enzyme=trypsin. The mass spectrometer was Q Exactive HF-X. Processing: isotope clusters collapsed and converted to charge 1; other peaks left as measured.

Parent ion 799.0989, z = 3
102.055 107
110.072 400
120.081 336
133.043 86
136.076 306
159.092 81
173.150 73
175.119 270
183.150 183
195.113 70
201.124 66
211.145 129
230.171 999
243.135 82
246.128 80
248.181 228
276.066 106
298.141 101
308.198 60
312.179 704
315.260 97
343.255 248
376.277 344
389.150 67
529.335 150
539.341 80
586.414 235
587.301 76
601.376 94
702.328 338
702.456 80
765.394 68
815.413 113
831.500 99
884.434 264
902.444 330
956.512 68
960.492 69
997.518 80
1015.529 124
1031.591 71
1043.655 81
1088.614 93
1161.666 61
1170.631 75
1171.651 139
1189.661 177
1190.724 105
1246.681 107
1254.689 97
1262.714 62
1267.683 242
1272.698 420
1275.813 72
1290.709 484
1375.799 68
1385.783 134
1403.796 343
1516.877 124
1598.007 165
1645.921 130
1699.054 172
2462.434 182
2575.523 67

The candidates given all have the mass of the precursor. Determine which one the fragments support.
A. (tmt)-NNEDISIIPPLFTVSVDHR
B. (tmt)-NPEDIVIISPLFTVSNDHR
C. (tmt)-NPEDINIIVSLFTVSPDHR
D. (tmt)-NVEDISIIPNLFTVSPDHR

Choice A ((tmt)-NNEDISIIPPLFTVSVDHR).

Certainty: very high
Marked peaks:
- 102.06: immonium E
- 110.07: immonium H
- 120.08: immonium F
- 175.12: y1
- 230.17: tag ion
- 308.20: int. IPP
- 312.18: y2
- 587.30: b3
- 702.33: b4
- 815.41: b5
- 884.43: b6-H2O
- 902.44: b6
- 960.49: y8
- 997.52: b7-H2O
- 1015.53: b7
- 1170.63: y10
- 1267.68: y11